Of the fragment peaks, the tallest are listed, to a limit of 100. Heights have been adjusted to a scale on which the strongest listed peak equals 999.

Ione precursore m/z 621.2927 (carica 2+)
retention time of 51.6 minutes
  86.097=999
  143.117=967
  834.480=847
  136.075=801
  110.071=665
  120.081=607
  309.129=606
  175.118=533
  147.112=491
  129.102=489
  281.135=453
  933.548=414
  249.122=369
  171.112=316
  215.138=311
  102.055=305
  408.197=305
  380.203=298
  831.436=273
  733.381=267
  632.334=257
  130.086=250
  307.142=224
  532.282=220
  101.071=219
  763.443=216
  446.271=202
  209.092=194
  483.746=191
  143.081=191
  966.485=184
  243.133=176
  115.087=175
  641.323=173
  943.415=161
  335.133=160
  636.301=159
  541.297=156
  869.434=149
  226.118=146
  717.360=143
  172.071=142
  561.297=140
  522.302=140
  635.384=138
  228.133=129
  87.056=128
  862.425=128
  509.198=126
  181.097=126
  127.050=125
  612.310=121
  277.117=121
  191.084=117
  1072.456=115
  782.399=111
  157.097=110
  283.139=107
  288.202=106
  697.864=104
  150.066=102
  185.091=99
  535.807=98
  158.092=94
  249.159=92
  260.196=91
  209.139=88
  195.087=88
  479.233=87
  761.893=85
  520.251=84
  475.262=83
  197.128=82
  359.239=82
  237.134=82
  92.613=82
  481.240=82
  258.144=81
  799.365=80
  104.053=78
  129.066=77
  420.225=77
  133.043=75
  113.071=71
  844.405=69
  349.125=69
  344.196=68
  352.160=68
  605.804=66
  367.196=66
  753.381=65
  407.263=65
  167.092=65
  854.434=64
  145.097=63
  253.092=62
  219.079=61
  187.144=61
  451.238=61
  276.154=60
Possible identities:
1. (pyro)-QPGNETADSALR: firm, 99%
Monoisotopic mass: 1240.5684 Da
Precursor mass error: +2.0 ppm
Matched intensity: 20%
Bonds covered: 9 of 11
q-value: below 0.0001
Source protein: Prefoldin subunit 3 (VBP1, A0A671VWW1)
Order taken from the database: Q1-P2, G3-N4
Assigned peaks: 175.118 [y1 +R]; 288.202 [y2 +L]; 359.239 [y3 +A]; 446.271 [y4 +S]; 561.297 [y5 +D]; 632.334 [y6 +A]; 733.381 [y7 +T]; 367.196 [y7 2+]; 862.425 [y8 +E]; 209.092 [b2 +(pyro)-QP]; 509.198 [b5 +GNE]; 158.092 [y1-NH3]; 181.097 [a2]; 86.097 [imm. L/I]; 87.056 [imm. N]; 101.071 [imm. Q]; 102.055 [imm. E]
Probable second peptide in the scan: GGGHVAQIYAIR/2 at m/z 621.34, with 172.071 [b3]; 309.129 [b4]; 408.197 [b5]; 479.233 [b6]; 522.302 [y4]; 635.384 [y5]; 763.443 [y6]; 834.480 [y7]; 933.548 [y8]

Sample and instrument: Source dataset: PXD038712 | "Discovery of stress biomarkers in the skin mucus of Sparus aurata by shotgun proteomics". The sample was obtained from Sparus aurata. The sample: material: skin mucus; treatment: hypoxia. The digestion used trypsin. These spectra were measured on Q Exactive.